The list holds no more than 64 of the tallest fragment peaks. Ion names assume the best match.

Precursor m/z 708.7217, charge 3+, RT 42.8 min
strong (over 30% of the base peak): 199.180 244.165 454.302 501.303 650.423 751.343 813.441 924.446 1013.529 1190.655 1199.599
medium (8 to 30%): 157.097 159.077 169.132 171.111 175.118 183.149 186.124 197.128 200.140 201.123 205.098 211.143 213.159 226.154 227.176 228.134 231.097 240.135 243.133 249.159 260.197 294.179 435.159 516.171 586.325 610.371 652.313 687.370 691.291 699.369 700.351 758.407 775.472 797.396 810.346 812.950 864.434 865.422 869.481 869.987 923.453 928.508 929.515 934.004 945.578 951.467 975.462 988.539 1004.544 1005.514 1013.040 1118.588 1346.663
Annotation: {"y2 +PK": 244.165, "y4 +PL": 454.302, "y6 +PV": 650.423, "y13^2": 812.950, "y14^2 +I": 869.481, "y15^2 +E": 934.004, "y17^2 +GT": 1013.040, "b2 +VG": 157.097, "b10": 1199.599, "b11 +F": 1346.663, "y2-H2O": 226.154, "b3-H2O": 240.135, "internal PVP": 294.179, "y14^2 isotope": 869.987}
Proposed peptides:
1. VGTEIWRIEDFQPVPLPK (99%)
Monoisotopic mass: 2123.1415 Da
Error: +0.8 ppm
Explained intensity: 31%
Cleavages seen: 10 of 17
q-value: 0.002
Residues whose order the peaks leave open: W6-D10, P13-V14, P15-L16, P17-K18

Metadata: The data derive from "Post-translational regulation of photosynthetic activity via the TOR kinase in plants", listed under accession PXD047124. The origin of the sample is Nicotiana benthamiana. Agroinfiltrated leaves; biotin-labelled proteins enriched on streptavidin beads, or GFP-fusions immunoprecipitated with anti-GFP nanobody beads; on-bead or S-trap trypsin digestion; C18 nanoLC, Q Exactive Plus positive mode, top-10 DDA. Experimental condition: material: leaf. The proteins were cleaved with trypsin. The fragments were produced by HCD.